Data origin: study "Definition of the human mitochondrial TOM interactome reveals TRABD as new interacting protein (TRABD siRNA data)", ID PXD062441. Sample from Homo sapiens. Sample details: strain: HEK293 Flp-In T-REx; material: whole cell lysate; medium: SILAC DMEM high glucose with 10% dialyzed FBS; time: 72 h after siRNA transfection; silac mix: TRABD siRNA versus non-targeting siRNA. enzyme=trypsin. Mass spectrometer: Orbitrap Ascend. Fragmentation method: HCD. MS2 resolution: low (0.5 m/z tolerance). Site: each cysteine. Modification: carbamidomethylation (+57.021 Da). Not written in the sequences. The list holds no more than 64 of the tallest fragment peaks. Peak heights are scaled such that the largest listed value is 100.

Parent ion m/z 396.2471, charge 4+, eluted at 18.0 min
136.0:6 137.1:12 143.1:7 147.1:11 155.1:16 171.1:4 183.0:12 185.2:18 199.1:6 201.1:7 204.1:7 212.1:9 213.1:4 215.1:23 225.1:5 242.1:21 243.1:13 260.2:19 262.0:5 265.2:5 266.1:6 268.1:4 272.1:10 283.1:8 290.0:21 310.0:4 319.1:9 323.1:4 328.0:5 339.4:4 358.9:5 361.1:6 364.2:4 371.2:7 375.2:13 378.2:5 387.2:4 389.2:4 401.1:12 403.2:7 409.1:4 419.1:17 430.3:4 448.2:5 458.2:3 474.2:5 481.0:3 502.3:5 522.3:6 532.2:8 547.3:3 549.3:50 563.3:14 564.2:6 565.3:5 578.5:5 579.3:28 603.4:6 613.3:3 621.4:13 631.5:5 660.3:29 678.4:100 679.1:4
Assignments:
ion	m/z
imm. Y	136.0
b2	171.1
y2	272.1
y3	371.2
b8^2	375.2
y4	458.2
b11^2	563.3
y5	621.4
b7-18	660.3
b7	678.4
Proposed sequence: AVLAPLIALVYSVPR 0.99
Modified residues: none
Formula: C76H128N18O18
Calculated mass: 1580.9654 Da
Bond coverage: 7 of 14
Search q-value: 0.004
Source protein: Thioredoxin-related transmembrane protein 2 (TMX2, Q9Y320)
Position in protein: 2-16
Species: Homo sapiens
Observed mass: 1580.959 Da
Order not fixed by the main ion series: A1-V2, L3-I7, L9-V10, P14-R15